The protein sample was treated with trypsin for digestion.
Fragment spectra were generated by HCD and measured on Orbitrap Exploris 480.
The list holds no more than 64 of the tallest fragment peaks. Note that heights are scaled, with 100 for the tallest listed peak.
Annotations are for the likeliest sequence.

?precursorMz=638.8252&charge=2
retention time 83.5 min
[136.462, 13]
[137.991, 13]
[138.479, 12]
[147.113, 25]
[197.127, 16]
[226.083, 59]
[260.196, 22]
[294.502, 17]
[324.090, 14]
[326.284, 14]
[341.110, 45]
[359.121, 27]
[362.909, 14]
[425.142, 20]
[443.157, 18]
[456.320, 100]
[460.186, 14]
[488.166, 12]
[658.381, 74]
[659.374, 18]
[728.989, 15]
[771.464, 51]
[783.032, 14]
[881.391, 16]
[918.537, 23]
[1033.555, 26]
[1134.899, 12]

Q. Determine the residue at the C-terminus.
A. K, lysine.

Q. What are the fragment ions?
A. 147.113 (y1), 260.196 (y2), 456.320 (y4), 658.381 (y6), 771.464 (y7), 918.537 (y8), 1033.555 (y9), 359.121 (b3), 226.083 (b2-H2O), 341.110 (b3-H2O), 197.127 (int PV)

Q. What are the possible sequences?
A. ENDFLSDPVIK 99%

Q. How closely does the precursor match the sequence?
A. The deviation from the calculated m/z of 638.8246 is +0.9 ppm.